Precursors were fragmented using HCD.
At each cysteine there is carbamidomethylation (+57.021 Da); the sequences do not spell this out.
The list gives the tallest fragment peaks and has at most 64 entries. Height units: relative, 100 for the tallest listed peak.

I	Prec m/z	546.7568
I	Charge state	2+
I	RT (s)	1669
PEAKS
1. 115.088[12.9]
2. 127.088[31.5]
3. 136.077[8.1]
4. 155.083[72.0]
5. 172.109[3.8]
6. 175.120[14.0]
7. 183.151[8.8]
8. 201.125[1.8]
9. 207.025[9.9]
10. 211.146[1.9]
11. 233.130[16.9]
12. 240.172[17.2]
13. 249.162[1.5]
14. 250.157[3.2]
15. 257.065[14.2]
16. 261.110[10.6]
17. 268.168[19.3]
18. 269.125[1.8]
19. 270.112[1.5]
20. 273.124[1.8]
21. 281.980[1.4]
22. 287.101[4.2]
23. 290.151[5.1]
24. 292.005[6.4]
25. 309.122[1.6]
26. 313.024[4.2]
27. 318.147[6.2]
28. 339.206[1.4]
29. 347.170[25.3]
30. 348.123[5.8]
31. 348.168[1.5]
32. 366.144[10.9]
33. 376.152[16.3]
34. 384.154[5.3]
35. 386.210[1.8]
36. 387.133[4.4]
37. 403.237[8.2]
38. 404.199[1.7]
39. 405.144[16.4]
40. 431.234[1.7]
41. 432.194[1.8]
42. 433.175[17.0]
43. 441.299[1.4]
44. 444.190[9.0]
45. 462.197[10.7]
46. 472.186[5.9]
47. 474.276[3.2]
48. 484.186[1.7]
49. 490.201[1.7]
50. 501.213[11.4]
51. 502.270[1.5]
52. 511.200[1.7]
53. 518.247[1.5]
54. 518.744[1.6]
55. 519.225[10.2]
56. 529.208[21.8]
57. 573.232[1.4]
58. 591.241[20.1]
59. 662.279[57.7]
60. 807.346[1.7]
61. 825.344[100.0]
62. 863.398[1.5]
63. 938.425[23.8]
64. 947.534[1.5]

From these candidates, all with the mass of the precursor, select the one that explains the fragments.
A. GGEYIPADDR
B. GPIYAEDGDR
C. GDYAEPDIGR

Option: B; peptide: GPIYAEDGDR. Count the b and y ions that match: 3 for A, 13 for B and 2 for C.

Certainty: very strong, 99%
Identified fragments:
127.09	a2
136.08	imm Y
155.08	b2
175.12	y1
183.15	internal PI-CO
211.15	internal PI
240.17	a3
250.16	b3-H2O
268.17	b3
273.12	y2-NH3
290.15	y2
347.17	y3
403.24	a4
431.23	b4
444.19	y4-H2O
462.20	y4
474.28	a5
502.27	b5
518.25	y9²⁺
573.23	y5-H2O
591.24	y5
662.28	y6
825.34	y7
938.43	y8